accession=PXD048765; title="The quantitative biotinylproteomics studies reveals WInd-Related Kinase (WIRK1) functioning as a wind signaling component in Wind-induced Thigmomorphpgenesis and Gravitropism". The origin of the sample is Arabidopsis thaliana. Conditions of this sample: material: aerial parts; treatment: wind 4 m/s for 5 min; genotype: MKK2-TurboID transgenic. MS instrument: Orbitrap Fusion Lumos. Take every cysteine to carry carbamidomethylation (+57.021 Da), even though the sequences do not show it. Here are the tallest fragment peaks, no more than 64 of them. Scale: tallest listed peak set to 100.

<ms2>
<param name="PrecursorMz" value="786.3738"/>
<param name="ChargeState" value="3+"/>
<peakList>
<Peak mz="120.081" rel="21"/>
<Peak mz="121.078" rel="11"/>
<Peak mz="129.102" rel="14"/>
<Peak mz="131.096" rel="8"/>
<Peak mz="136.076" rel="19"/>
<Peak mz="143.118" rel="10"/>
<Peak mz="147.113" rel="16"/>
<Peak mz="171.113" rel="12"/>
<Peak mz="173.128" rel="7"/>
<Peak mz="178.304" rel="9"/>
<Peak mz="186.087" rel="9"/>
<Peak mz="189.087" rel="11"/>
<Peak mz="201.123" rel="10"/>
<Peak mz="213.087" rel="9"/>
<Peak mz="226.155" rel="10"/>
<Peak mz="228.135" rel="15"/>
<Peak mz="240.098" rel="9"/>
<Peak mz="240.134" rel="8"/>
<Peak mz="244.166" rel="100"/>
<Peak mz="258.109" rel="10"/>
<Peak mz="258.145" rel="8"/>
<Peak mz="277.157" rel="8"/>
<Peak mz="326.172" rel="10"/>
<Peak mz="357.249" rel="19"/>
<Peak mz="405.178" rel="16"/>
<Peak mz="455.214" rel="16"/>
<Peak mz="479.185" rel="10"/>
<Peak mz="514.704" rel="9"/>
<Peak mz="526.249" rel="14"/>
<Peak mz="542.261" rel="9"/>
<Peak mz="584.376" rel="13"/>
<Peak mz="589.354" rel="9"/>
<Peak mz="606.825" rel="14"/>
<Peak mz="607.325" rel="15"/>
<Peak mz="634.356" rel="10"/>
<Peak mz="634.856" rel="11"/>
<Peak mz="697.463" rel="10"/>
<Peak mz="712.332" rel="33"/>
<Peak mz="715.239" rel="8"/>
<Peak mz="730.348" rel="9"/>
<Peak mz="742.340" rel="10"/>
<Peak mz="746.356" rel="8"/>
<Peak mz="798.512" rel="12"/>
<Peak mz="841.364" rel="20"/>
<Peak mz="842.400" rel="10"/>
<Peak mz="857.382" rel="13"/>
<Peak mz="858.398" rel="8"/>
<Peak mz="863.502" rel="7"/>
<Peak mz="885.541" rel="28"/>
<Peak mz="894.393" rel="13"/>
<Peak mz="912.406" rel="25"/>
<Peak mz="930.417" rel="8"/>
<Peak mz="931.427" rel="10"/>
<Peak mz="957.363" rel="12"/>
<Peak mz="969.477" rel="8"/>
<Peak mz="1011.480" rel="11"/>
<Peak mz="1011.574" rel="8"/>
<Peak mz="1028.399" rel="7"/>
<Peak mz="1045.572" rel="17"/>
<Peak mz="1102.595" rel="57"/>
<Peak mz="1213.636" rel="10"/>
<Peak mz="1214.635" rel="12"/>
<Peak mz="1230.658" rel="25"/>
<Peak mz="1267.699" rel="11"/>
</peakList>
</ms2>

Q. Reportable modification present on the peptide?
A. Yes, the following: phosphorylation on S3.

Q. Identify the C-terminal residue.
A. It is lysine (K).

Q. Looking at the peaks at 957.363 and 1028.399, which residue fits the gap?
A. Taking the difference yields 71.036, in agreement with alanine (A), residue mass 71.037.

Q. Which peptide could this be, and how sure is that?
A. TSS[Phospho]FPDIEAVQGCSTLNLLPK - very likely, 85%; else TS[Phospho]SFPDIEAVQGCSTLNLLPK - long shot, 10%
Localization is not certain.

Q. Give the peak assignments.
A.
147.113  y1 +K
244.166  y2 +P
357.249  y3 +L
584.376  y5 +NL
697.463  y6 +L
798.512  y7 +T
885.541  y8 +S
1045.572  y9 +C
1102.595  y10 +G
1230.658  y11 +Q
189.087  b2 +TS
715.239  b6
957.363  b8 +IE
1028.399  b9 +A
129.102  y1-18
226.155  y2-18
1213.636  y11-17
606.825  y11-18^2
258.109  b3-98
405.178  b4-98
730.348  b7-98
930.417  b9-98
143.118  int AV-28
171.113  int AV
186.087  int QG
213.087  int PD
228.135  int VQ
326.172  int PDI
455.214  int PDIE
526.249  int PDIEA
120.081  imm F
607.325  y11-18^2 isotope
1214.635  y11-17 isotope

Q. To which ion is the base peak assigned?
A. At m/z 244.166 the ion is y2, which denotes the last 2 residues (PK), charge 1+.

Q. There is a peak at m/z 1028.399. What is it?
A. Identity of m/z 1028.399: b9 - the first 9 residues (TSSFPDIEA), charge 1+.

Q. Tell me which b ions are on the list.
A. b2, b6, b8 and b9.